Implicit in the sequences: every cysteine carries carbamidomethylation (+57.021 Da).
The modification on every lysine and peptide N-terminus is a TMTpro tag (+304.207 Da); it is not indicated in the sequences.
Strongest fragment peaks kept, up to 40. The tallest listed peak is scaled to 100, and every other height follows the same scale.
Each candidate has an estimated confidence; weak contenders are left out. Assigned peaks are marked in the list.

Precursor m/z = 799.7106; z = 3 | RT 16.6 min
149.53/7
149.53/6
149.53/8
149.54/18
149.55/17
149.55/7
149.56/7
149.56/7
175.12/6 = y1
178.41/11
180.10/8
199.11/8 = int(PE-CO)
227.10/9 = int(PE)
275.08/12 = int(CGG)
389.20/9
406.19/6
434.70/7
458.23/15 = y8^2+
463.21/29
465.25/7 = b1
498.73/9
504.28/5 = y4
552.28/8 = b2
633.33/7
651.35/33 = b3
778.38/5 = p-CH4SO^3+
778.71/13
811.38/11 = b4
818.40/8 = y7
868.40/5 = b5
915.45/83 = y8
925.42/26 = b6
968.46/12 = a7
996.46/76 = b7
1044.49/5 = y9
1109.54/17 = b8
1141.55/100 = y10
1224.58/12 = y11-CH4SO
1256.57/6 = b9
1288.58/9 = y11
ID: CSVCGGAIM[+15.9949]PEPGQEETVR (confidence 99%)
Chemical formula: C91[13C]7H162N26[15N]2O35S3 | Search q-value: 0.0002 | Taxon: Homo sapiens | Neutral mass: 2396.110 Da | Stretches of unproven order: G13-E15, E16-V18

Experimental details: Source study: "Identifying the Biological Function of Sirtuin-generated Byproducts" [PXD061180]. The sample under study is from Homo sapiens. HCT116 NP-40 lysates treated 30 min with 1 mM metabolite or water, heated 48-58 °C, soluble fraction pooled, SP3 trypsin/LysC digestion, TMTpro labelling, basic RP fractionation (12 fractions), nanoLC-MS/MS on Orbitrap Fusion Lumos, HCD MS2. The sample: strain: HCT116; material: cell lysate; extract: soluble fraction after 48-58 °C heat gradient; multiplexed treatments: water control, O-acetyl-ADP-ribose, ADP-ribose, nicotinamide, NAD, AMP (1 mM each). Proteolysis was carried out with trypsin. Fragmentation by HCD; spectra measured on Orbitrap Fusion Lumos.